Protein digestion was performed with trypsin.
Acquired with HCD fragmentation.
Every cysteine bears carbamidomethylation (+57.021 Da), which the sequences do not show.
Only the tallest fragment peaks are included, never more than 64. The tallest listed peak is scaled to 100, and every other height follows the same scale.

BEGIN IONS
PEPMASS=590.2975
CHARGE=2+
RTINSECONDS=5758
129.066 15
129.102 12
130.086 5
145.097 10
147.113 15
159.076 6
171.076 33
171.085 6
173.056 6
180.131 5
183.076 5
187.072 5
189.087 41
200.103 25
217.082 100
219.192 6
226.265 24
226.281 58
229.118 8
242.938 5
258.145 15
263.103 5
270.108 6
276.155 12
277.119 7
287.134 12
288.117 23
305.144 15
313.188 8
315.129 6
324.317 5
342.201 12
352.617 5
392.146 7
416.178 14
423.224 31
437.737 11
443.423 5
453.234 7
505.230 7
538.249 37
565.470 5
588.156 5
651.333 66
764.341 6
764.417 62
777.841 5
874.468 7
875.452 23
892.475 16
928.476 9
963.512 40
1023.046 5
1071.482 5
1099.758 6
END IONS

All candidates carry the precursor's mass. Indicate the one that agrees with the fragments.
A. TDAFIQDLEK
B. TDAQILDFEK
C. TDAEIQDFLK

(B)

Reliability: 0.99
Explained peaks:
129.102 → y1-H2O
130.086 → y1-NH3
147.113 → y1
159.076 → internal-DA-CO
187.072 → internal-DA
189.087 → a2
200.103 → internal-AQ
217.082 → b2
229.118 → internal-LD
258.145 → y2-H2O
263.103 → internal-DF
270.108 → b3-H2O
276.155 → y2
277.119 → internal-FE
288.117 → b3
313.188 → internal-AQI
315.129 → internal-DAQ
342.201 → internal-ILD
392.146 → internal-DFE
416.178 → b4
423.224 → y3
437.737 → y7-H2O 2+
505.230 → internal-LDFE
538.249 → y4
651.333 → y5
764.417 → y6
874.468 → y7-H2O
875.452 → y7-NH3
892.475 → y7
963.512 → y8